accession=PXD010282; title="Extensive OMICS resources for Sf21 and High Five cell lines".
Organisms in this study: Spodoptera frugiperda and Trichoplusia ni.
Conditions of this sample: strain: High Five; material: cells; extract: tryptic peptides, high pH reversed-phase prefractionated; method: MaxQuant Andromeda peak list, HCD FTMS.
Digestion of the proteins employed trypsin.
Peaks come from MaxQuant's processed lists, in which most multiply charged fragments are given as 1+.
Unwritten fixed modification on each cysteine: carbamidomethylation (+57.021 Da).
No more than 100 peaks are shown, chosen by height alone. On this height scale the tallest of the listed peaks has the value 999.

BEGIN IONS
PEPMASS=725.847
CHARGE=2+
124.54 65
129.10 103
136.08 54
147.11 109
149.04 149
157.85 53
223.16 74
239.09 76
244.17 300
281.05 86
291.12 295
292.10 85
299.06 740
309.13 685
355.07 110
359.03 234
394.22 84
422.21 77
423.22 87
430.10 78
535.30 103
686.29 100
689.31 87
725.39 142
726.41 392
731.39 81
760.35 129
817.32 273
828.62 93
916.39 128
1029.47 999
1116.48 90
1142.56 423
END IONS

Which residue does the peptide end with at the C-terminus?
K, that is, lysine.

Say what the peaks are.
1029.47	y8
309.13	b3
1142.56	y9
291.12	b3-H2O
817.32	y6
916.39	y7
147.11	y1
535.30	b5
129.10	y1-H2O
686.29	y5
292.10	b3-NH3
394.22	a4
422.21	b4
136.08	imm(Y)

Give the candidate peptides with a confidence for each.
#1 GNHILVMCDTYK, 0.99